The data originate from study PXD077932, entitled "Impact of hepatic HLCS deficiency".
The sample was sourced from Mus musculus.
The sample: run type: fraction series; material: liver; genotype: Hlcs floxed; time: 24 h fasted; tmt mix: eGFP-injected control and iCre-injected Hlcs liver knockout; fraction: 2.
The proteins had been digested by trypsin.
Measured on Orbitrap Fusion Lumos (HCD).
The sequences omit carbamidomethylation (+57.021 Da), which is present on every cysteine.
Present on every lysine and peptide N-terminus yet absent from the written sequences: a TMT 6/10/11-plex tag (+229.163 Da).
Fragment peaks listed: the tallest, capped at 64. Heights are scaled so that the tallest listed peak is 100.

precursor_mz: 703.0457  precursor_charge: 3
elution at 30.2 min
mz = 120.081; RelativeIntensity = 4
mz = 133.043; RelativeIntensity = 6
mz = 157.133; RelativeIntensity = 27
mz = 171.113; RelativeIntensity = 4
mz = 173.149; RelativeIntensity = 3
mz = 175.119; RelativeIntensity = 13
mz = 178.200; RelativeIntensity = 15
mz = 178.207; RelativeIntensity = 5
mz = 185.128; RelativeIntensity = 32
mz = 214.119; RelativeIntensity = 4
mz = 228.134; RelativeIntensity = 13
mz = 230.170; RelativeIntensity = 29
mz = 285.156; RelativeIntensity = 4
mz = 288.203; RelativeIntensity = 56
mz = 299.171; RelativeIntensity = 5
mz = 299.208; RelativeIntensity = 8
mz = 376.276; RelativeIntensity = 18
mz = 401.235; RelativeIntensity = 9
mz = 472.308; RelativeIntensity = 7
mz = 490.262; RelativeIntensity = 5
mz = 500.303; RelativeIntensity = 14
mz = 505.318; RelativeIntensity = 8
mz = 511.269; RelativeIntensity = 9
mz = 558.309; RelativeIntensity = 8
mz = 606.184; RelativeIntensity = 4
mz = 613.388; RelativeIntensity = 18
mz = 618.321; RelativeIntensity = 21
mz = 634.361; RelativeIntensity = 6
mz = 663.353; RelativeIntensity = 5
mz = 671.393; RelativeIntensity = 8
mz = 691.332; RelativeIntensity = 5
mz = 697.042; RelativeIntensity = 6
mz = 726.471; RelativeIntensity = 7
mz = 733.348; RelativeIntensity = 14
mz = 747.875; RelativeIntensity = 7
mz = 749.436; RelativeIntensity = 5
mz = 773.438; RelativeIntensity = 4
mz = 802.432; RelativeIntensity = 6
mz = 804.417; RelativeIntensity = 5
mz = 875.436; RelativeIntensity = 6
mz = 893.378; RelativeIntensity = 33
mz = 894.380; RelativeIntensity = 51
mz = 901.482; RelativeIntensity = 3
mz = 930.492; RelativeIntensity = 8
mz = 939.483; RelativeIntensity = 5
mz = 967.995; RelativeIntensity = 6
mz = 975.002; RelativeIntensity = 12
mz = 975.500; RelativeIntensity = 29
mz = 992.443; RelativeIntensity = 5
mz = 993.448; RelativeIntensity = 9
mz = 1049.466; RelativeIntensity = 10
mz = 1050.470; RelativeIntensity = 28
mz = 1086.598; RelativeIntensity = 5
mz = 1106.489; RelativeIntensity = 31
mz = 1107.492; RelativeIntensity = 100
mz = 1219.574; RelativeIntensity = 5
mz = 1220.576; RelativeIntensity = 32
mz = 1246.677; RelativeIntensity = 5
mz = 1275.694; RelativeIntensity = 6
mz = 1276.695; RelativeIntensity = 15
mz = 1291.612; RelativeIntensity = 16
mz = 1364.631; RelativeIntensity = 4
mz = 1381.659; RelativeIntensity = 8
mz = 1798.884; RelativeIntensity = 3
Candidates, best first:
#1 GNVLLSSGEACREEK (prob. 0.99)
Formula: C82[13C]8H153N23[15N]2O30S | Matched intensity: 20% | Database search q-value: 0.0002 | Protein: N-alpha-acetyltransferase 10 (Naa10, Q9QY36) | Location: 184-198 | Taxon: Mus musculus | Measured neutral mass: 2106.115 Da
Annotated peaks:
133.043 imm C(cam)
230.170 intact tag
376.276 y(1)
401.235 b(2)
472.308 a(3)
500.303 b(3)
505.318 y(2)
511.269 y(6)^2+
613.388 b(4)
634.361 y(3)
691.332 y(10)^2+
697.042 precursor-H2O^3+
726.471 b(5)
747.875 y(11)^2+
773.438 y(4)-NH3
804.417 y(12)^2+
1086.598 b(9)
1364.631 y(10)-NH3
1381.659 y(10)